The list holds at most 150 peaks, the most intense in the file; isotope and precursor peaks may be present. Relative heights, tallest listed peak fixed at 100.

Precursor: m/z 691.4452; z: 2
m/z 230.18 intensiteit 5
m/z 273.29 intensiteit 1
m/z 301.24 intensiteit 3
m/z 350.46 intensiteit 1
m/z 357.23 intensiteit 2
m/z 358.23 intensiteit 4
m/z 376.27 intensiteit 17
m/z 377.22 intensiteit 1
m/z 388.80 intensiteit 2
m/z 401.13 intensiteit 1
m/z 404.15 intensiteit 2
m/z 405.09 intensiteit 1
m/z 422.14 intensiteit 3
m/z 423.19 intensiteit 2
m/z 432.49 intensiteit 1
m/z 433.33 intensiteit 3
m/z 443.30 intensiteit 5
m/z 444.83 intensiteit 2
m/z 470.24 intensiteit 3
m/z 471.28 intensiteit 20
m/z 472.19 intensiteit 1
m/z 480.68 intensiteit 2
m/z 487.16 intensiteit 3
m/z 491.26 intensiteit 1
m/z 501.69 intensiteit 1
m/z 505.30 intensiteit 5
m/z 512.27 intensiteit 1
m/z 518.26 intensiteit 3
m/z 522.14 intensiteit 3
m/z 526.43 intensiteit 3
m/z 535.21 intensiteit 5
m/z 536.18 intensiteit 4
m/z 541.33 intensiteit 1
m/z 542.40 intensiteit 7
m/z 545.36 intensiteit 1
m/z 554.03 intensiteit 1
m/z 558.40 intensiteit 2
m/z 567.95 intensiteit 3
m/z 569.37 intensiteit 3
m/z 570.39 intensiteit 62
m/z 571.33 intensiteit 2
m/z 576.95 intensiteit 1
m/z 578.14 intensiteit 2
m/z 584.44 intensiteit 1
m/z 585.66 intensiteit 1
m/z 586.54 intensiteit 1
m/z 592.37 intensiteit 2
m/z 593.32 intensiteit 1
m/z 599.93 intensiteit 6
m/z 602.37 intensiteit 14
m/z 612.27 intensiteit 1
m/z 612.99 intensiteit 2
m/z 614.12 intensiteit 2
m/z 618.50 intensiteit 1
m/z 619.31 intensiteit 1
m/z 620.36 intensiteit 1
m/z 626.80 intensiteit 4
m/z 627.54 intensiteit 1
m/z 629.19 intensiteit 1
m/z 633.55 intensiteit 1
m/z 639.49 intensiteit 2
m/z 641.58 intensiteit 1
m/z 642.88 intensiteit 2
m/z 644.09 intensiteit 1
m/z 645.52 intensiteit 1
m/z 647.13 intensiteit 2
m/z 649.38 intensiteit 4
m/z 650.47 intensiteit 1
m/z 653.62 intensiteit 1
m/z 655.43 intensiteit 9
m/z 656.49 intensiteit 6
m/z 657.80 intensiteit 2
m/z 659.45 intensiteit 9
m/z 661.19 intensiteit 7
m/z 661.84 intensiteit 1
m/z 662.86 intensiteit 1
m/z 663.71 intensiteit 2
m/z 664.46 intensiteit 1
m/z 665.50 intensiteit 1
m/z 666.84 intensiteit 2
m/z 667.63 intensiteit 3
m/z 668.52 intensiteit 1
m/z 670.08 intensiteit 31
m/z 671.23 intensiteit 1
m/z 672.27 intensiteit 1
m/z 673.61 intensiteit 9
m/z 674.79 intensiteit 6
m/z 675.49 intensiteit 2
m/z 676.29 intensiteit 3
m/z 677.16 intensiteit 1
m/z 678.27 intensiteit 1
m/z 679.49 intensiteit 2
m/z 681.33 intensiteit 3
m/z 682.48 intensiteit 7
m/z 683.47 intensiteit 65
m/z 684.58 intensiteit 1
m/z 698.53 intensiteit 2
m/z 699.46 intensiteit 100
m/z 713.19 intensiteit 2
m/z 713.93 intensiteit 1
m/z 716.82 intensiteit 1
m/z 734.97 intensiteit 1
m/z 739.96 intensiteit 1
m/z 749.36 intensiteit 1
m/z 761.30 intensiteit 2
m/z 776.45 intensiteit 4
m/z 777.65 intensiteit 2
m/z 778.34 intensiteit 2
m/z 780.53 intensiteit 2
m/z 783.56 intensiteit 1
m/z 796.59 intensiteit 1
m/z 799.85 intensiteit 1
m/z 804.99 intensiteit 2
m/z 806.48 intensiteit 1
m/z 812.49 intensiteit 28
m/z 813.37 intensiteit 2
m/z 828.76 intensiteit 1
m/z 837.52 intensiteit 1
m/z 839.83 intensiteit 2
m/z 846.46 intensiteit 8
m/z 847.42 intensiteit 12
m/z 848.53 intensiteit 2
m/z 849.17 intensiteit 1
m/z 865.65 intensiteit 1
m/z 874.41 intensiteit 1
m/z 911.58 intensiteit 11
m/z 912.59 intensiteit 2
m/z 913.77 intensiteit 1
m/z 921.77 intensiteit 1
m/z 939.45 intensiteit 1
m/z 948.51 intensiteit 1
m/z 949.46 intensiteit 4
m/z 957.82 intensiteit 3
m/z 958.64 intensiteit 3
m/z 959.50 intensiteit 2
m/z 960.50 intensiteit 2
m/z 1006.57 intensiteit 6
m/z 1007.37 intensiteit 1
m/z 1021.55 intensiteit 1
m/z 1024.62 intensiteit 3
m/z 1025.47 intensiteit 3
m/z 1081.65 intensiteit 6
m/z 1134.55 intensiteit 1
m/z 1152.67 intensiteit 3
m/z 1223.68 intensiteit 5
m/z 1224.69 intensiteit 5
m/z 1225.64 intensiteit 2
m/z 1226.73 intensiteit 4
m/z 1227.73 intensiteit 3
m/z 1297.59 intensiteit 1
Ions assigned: 301.24 [b1], 376.27 [y1], 377.22 [y1 13C], 443.30 [a3], 471.28 [b3], 472.19 [b3 13C], 505.30 [y2], 542.40 [a4], 570.39 [b4], 571.33 [b4 13C], 602.37 [y3], 655.43 [a5], 681.33 [y4-H2O], 683.47 [b5], 684.58 [b5 13C], 699.46 [y4], 812.49 [y5], 813.37 [y5 13C], 911.58 [y6], 912.59 [y6 13C], 1006.57 [b8], 1024.62 [y7], 1081.65 [y8]
Proposed peptide: [TMT6plex]-AGLVIPPEK[TMT6plex]
Assignment confidence: near certain
Calculated monoisotopic mass: 1380.8746 Da | Mass error: +0.9 ppm | Bond coverage: 8 of 8 | Species: Homo sapiens | Order taken from the database: none

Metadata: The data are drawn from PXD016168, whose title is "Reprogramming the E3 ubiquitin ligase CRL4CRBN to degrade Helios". Sample: Homo sapiens. Recorded for this sample: run type: fraction series; strain: Jurkat; material: cells; health: T-cell acute lymphoblastic leukemia cell line; time: 4 hours; tmt channels: vehicle (DMSO) x3, ALV1 1 µM, ALV2 1 µM; fraction: 2. Protein cleavage by trypsin. Instrument used: Orbitrap Fusion Lumos. Fragmentation used: CID. Fragment m/z values are accurate only to about 0.5.